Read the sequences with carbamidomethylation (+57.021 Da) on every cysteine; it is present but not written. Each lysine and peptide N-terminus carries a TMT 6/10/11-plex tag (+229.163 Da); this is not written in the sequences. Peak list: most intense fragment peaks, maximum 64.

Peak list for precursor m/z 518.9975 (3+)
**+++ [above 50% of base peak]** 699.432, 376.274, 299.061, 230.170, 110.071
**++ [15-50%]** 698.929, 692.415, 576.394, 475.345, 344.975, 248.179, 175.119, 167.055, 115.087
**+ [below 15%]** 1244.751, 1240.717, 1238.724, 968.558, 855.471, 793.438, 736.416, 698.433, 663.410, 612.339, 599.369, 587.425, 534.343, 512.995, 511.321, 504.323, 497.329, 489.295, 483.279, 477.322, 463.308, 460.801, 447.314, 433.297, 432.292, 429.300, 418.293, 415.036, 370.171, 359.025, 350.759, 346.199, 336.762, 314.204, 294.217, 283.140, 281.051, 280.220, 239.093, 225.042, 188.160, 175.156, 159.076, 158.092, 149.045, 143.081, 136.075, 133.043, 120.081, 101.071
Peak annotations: imm Y at 136.075, whole tag at 230.170, b1^2+ at 294.217, b2^2+ at 350.759, y1 at 376.274, b3^2+ at 432.292, y2 at 433.297, b4^2+ at 460.801, b5^2+ at 511.321, prec-H2O^3+ at 512.995, y3 at 534.343, b1 at 587.425, y5 at 692.415, y6 at 855.471, y7 at 968.558
Ranking:
- KLYGTTGK [confident, 99%]
Molecular formula: C63[13C]12H126N13[15N]3O18
Precursor mass error: -2.8 ppm
Share of listed intensity explained: 31%
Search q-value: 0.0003
Stretches of unproven order: none

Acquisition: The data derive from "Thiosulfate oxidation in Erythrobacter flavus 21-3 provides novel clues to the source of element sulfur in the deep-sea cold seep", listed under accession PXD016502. The sample was taken from Qipengyuania flava. Sample conditions: strain: 21-3; genome: CP032228; material: cells; genotype: wild type; medium: 2216E marine broth in artificial seawater. The enzyme used for digestion was trypsin. Recorded with HCD fragmentation (instrument: Q Exactive Plus).